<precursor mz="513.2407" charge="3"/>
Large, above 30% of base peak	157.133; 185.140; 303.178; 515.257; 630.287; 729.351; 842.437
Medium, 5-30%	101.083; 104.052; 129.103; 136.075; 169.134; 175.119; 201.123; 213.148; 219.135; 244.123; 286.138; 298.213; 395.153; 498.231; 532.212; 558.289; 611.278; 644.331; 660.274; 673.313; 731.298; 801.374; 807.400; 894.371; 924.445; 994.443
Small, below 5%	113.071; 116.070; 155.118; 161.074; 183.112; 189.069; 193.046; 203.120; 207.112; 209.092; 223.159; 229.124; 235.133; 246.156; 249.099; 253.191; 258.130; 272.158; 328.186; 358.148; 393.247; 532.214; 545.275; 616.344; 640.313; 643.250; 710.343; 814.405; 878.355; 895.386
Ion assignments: y1 +R 175.12 | y2 +A 246.16 | y3 +C(mmts) 395.15 | y4 +H 532.21 | y5 +Q 660.27 | y7 +YA 894.37 | b5 545.28 | b7 +VY 807.40 | immonium M 104.05 | immonium Y 136.08
Ranked matches:
1. KDIGMVYAQHC(mmts)AR 99%
Elemental formula: C64H104N20O18S3
Calculated monoisotopic mass: 1536.7000 Da
Mass error: +0.2 ppm
Bond coverage: 8 of 12
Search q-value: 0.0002

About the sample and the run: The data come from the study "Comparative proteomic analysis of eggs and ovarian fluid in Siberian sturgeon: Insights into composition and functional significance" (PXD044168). The biological source of the sample is Acipenser baerii. Proteolytic enzyme: trypsin. Instrument of acquisition: Orbitrap Exploris 480.